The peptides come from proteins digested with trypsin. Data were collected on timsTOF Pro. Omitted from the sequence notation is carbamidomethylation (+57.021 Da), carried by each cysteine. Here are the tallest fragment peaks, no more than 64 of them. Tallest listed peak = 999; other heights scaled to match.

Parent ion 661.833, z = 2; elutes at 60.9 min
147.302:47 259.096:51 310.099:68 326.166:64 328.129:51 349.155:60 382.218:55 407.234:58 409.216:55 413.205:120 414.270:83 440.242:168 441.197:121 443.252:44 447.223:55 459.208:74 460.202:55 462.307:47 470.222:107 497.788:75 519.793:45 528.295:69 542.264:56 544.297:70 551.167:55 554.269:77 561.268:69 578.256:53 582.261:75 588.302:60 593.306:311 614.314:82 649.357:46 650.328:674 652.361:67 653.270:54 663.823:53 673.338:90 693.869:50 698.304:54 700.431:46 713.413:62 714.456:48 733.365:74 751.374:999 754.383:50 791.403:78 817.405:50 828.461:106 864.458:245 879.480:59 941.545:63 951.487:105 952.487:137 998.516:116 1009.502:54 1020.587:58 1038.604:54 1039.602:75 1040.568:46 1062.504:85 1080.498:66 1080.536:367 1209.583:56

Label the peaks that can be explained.
409.216 [y3]; 441.197 [b4-H2O]; 459.208 [b4]; 593.306 [y5]; 650.328 [y6]; 673.338 [b6]; 733.365 [y7-H2O]; 751.374 [y7]; 864.458 [y8]; 951.487 [y9]; 1062.504 [y10-H2O]; 1080.536 [y10]; 1209.583 [y11]

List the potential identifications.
{"IEESLTGPSFSR": "99%"}

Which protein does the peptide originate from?
Uncharacterized protein C23C11.06c (SPAC23C11.06c, O13912), residues 443 to 454.

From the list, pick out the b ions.
b4 and b6.